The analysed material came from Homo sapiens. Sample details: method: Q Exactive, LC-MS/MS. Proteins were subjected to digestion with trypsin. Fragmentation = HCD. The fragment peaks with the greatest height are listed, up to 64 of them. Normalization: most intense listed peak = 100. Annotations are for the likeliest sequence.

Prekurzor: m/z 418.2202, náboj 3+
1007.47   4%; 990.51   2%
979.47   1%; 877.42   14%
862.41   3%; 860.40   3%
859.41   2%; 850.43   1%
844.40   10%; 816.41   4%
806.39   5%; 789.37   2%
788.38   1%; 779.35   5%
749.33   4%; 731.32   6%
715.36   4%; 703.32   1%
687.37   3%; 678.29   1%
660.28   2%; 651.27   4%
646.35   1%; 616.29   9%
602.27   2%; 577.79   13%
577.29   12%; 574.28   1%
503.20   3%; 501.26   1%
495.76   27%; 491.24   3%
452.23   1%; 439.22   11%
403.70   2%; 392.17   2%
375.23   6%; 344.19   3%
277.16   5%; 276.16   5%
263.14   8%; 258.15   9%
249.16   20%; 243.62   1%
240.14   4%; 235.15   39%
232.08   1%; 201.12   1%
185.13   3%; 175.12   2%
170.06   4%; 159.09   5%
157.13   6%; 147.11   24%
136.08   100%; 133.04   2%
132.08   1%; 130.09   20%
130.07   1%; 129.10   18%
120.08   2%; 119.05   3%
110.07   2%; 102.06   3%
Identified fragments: 147.11 (y1), 276.16 (y2), 375.23 (y3), 646.35 (y5), 806.39 (y6), 403.70 (y6²⁺), 877.42 (y7), 439.22 (y7²⁺), 990.51 (y8), 495.76 (y8²⁺), 577.29 (y9²⁺), 263.14 (b2), 129.10 (y1-H2O), 130.09 (y1-NH3), 258.15 (y2-H2O), 130.07 (y2-NH3²⁺), 788.38 (y6-H2O), 859.41 (y7-H2O), 235.15 (a2), 157.13 (LA-CO internal), 185.13 (LA internal), 232.08 (AC[+57.0215] internal), 249.16 (YL-CO internal), 277.16 (YL internal), 501.26 (LAC[+57.0215]R internal), 503.20 (AC[+57.0215]RD internal), 102.06 (imm. E), 133.04 (imm. C(cam)), 136.08 (imm. Y), 577.79 (y9²⁺+i)
ID: VYLAC[+57.0215]RDVEK
Estimated confidence: 99%
Not ruled out: none
Mods: carbamidomethylation on C5
Molecular formula: C54H89N15O17S
Precursor mass error: +8.5 ppm
Explained intensity: 78%
Bonds covered: 8 of 9
Source protein: Retinol dehydrogenase 11 (RDH11, Q8TC12)
Measured neutral mass: 1251.639 Da
Order taken from the database: R6-D7